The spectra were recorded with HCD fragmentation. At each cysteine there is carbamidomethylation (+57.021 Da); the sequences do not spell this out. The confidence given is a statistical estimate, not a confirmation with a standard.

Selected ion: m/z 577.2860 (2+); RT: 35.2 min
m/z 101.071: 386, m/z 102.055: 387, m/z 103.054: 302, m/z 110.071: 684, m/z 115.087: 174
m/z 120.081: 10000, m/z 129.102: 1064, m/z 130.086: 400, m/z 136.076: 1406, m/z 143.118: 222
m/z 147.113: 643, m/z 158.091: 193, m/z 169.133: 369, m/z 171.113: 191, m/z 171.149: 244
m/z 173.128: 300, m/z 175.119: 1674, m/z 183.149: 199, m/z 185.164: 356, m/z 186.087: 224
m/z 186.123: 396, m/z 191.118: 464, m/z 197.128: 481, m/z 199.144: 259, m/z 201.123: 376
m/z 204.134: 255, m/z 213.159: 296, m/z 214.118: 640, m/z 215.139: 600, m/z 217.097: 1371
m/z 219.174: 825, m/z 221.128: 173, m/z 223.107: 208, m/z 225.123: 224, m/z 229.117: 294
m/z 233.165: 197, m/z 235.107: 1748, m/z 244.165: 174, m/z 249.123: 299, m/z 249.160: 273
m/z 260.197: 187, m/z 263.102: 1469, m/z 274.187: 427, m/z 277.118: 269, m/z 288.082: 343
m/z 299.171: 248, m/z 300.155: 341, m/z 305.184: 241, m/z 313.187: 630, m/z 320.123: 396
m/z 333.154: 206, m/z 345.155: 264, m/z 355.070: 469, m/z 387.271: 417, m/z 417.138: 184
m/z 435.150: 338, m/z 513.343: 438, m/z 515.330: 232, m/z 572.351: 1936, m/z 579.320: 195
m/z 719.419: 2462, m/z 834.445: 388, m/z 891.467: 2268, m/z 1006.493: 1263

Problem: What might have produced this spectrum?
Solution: FDGDFGQIVR
Confidence: near certain

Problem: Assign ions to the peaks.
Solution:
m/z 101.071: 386 imm. Q, m/z 102.055: 387 unassigned, m/z 103.054: 302 unassigned, m/z 110.071: 684 unassigned, m/z 115.087: 174 unassigned
m/z 120.081: 10000 imm. F, m/z 129.102: 1064 unassigned, m/z 130.086: 400 unassigned, m/z 136.076: 1406 unassigned, m/z 143.118: 222 unassigned
m/z 147.113: 643 unassigned, m/z 158.091: 193 y(1)-NH3, m/z 169.133: 369 unassigned, m/z 171.113: 191 unassigned, m/z 171.149: 244 unassigned
m/z 173.128: 300 unassigned, m/z 175.119: 1674 y(1), m/z 183.149: 199 unassigned, m/z 185.164: 356 int. IV-CO, m/z 186.087: 224 int. GQ
m/z 186.123: 396 unassigned, m/z 191.118: 464 unassigned, m/z 197.128: 481 unassigned, m/z 199.144: 259 unassigned, m/z 201.123: 376 unassigned
m/z 204.134: 255 unassigned, m/z 213.159: 296 int. IV, m/z 214.118: 640 unassigned, m/z 215.139: 600 unassigned, m/z 217.097: 1371 unassigned
m/z 219.174: 825 unassigned, m/z 221.128: 173 unassigned, m/z 223.107: 208 unassigned, m/z 225.123: 224 unassigned, m/z 229.117: 294 unassigned
m/z 233.165: 197 unassigned, m/z 235.107: 1748 a(2), m/z 244.165: 174 unassigned, m/z 249.123: 299 unassigned, m/z 249.160: 273 unassigned
m/z 260.197: 187 unassigned, m/z 263.102: 1469 b(2), m/z 274.187: 427 y(2), m/z 277.118: 269 unassigned, m/z 288.082: 343 int. DGD
m/z 299.171: 248 int. GQI, m/z 300.155: 341 unassigned, m/z 305.184: 241 unassigned, m/z 313.187: 630 unassigned, m/z 320.123: 396 b(3)
m/z 333.154: 206 int. FGQ, m/z 345.155: 264 unassigned, m/z 355.070: 469 unassigned, m/z 387.271: 417 y(3), m/z 417.138: 184 b(4)-H2O
m/z 435.150: 338 b(4), m/z 513.343: 438 unassigned, m/z 515.330: 232 y(4), m/z 572.351: 1936 y(5), m/z 579.320: 195 unassigned
m/z 719.419: 2462 y(6), m/z 834.445: 388 y(7), m/z 891.467: 2268 y(8), m/z 1006.493: 1263 y(9)

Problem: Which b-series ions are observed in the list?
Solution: b2, b3 and b4.

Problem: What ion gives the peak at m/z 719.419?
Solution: The signal at m/z 719.419 corresponds to y(6), namely the last 6 residues (FGQIVR), charge 1+.

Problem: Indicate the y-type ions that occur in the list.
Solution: y1, y2, y3, y4, y5, y6, y7, y8 and y9.